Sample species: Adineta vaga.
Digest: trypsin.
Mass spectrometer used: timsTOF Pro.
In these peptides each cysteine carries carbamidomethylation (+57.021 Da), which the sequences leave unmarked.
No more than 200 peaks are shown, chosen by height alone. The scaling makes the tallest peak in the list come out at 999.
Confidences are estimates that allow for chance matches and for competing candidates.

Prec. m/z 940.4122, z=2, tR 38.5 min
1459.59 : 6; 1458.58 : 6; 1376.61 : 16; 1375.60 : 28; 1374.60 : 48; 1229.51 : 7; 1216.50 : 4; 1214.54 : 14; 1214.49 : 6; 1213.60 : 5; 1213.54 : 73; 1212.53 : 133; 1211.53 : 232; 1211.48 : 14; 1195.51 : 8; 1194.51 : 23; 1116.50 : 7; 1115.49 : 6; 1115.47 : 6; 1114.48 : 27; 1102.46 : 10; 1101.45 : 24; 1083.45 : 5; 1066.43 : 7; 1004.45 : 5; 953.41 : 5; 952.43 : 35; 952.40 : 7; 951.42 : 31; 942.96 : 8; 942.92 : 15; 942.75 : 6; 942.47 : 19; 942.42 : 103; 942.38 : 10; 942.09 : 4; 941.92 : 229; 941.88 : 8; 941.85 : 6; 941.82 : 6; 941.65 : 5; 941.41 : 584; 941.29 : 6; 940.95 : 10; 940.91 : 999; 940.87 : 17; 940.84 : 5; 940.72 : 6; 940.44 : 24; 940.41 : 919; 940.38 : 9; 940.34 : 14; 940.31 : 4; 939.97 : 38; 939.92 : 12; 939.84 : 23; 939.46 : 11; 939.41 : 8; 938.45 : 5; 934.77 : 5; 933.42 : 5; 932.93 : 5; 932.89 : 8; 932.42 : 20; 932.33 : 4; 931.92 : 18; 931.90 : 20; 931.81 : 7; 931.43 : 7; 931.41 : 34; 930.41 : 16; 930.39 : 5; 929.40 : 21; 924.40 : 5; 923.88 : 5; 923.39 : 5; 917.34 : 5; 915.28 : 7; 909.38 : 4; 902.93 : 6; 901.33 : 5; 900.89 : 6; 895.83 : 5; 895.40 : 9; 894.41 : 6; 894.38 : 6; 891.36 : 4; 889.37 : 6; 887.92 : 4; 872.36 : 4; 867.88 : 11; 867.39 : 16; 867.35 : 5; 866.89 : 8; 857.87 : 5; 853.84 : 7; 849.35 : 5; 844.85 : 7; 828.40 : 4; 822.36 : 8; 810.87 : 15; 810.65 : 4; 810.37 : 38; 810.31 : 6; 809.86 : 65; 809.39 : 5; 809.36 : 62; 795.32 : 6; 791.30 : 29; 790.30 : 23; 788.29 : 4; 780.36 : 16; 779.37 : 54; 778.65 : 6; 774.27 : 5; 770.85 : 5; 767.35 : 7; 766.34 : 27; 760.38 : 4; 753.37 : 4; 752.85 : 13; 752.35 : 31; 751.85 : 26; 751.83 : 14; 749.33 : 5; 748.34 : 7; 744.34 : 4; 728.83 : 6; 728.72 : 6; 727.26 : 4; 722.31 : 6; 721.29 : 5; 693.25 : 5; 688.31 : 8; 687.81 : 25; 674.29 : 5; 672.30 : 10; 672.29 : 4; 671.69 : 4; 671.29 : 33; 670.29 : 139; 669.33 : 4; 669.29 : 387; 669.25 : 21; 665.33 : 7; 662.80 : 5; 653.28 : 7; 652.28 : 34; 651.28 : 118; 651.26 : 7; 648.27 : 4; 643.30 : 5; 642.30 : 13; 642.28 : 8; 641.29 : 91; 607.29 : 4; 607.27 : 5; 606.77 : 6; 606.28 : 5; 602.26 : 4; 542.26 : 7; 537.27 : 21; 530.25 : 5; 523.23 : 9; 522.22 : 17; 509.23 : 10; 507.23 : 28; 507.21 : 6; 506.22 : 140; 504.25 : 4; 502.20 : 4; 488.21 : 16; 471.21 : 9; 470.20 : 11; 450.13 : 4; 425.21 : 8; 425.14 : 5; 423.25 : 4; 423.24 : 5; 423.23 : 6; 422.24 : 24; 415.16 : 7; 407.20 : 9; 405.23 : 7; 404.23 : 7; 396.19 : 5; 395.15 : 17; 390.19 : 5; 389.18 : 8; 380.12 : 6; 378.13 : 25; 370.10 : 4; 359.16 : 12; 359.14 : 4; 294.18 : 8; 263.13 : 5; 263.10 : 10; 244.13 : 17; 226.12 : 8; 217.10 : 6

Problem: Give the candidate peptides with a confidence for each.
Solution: FDDKYPYGDNQDQFK (99%)

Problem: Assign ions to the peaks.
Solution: 940.41 -> prec(2+) | 669.29 -> b5 | 1211.53 -> y10 | 506.22 -> b4 | 670.29 -> b5 isotope | 1212.53 -> y10 isotope | 651.28 -> b5-H2O | 641.29 -> a5 | 1213.54 -> y10 2nd isotope | 809.86 -> y13(2+) isotope | 809.36 -> y13(2+) | 779.37 -> y6 | 1374.60 -> y11 | 810.37 -> y13(2+) 2nd isotope | 952.43 -> y8 isotope | 652.28 -> b5-H2O isotope | 931.41 -> prec-H2O(2+) | 671.29 -> b5 2nd isotope | 752.35 -> y12(2+) isotope | 951.42 -> y8 | 507.23 -> b4 isotope | 1375.60 -> y11 isotope | 766.34 -> b6 | 1114.48 -> y9 | 751.85 -> y12(2+) | 378.13 -> b3 | 687.81 -> y11(2+) | 1101.45 -> b9 | 422.24 -> y3 | 1194.51 -> y10-NH3 | 537.27 -> y4 | 929.40 -> b7 | 931.90 -> prec-NH3(2+) | 522.22 -> int. DDKY | 244.13 -> int. DK | 488.21 -> b4-H2O | 1376.61 -> y11 2nd isotope | 810.87 -> y13(2+) 3rd isotope | 1214.54 -> y10 3rd isotope | 752.85 -> y12(2+) 2nd isotope | 642.30 -> a5 isotope | 359.16 -> int. DDK | 263.10 -> b2 | 1102.46 -> b9 isotope | 523.23 -> int. DDKY isotope | 407.20 -> int. DKY | 866.89 -> y14(2+) | 1195.51 -> y10-NH3 isotope | 294.18 -> y2 | 688.31 -> y11(2+) isotope | 653.28 -> b5-H2O 2nd isotope | 665.33 -> y5 | 1116.50 -> y9 2nd isotope | 748.34 -> b6-H2O | 415.16 -> int. GDNQ | 404.23 -> y3-H2O | 894.41 -> y7 | 1115.49 -> y9 isotope | 1458.58 -> b12 | 1459.59 -> b12 isotope | 423.24 -> y3 isotope | 643.30 -> a5 2nd isotope | 749.33 -> b6-NH3 | 857.87 -> y14-H2O(2+) | 867.35 -> b14(2+) | 721.29 -> b12-NH3(2+) | 606.28 -> y10(2+) | 1083.45 -> b9-H2O

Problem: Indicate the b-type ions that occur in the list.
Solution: b2, b3, b4, b5, b6, b7, b9, b12 and b14.